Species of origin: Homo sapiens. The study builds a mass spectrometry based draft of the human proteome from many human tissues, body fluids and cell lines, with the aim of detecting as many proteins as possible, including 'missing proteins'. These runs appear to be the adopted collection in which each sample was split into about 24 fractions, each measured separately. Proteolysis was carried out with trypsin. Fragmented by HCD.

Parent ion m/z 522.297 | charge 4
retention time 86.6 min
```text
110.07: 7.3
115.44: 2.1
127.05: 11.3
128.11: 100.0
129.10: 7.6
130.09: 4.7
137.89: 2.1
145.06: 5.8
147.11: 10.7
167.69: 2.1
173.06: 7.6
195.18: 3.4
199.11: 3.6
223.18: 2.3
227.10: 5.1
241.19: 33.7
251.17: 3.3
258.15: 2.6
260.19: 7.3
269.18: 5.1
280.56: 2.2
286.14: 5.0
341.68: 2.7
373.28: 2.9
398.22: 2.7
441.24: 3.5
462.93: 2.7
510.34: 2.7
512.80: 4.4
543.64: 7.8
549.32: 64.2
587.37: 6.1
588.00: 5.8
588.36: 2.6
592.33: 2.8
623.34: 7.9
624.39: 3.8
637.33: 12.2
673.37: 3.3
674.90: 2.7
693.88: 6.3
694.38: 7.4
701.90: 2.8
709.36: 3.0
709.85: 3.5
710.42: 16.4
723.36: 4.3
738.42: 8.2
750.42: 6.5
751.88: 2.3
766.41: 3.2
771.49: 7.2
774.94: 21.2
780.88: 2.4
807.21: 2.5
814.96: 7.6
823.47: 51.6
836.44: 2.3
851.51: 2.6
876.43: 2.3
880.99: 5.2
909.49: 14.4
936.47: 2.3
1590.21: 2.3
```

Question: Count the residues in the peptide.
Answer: Residue count: 18.

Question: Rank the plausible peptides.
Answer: {"(ac)-ILGDPEALRDLLNNHILK": "confident, 99%"}

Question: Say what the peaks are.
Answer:
147.11 → y1 +K
260.19 → y2 +L
373.28 → y3 +I
510.34 → y4 +H
624.39 → y5 +N
738.42 → y6 +N
851.51 → y7 +L
674.90 → y11²⁺
710.42 → y12²⁺ +A
774.94 → y13²⁺ +E
823.47 → y14²⁺ +P
549.32 → y14³⁺
880.99 → y15²⁺ +D
909.49 → y16²⁺ +G
269.18 → b2 +(ac)-IL
441.24 → b4 +GD
129.10 → y1-H2O
130.09 → y1-NH3
701.90 → y12-NH3²⁺
814.96 → y14-NH3²⁺
251.17 → b2-H2O
128.11 → a1
241.19 → a2
145.06 → internal-GD-CO
173.06 → internal-GD
199.11 → internal-PE-CO
227.10 → internal-PE
286.14 → internal-LGD
110.07 → immonium H